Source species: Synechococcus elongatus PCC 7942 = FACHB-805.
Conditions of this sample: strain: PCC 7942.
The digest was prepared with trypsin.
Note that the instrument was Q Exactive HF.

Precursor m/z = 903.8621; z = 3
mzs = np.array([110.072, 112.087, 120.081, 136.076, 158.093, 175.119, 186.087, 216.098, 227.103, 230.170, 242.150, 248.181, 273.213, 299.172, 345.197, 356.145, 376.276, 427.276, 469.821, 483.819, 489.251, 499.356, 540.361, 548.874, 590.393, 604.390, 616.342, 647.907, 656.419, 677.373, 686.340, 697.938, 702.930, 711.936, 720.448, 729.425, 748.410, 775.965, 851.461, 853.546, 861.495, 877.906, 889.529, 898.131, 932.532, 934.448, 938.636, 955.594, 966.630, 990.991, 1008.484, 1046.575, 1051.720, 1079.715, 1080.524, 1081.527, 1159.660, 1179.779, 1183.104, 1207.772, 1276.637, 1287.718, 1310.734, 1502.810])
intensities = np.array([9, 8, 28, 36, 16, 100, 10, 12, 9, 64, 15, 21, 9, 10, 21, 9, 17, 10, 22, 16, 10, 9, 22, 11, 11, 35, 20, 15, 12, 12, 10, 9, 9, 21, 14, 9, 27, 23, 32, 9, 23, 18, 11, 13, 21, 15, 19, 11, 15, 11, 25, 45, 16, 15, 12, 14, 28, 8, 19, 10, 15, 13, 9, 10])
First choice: [TMT6plex]-LRIPSGILQSQQLNALANFLQR
Confidence in the match: firm
Lower-ranked matches: none
Error: -0.3 ppm; Matched intensity: 61%; Bond coverage: 14 of 21; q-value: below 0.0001; Taxon: Synechococcus elongatus; Measured neutral mass: 2708.564 Da; Residues whose order the peaks leave open: L1-R2, I3-G6, N18-Q21
Fragment assignments: 112.087 is immonium R-NH3, 120.081 is immonium F, 158.093 is y1-NH3, 175.119 is y1, 186.087 is internal NA, 216.098 is internal QS, 230.170 is cleaved tag, 242.150 is internal LQ, 299.172 is internal LNA, 427.276 is b6²⁺, 483.819 is b7²⁺, 499.356 is b2, 540.361 is b8²⁺, 604.390 is b9²⁺, 647.907 is b10²⁺, 677.373 is y5, 702.930 is b11-H2O²⁺, 711.936 is b11²⁺, 748.410 is y6, 775.965 is b12²⁺, 853.546 is b6, 861.495 is y7, 889.529 is b14²⁺, 932.532 is y8, 938.636 is a7, 966.630 is b7, 1046.575 is y9, 1051.720 is a8, 1079.715 is b8, 1159.660 is y10, 1179.779 is a9, 1207.772 is b9, 1287.718 is y11, 1502.810 is y13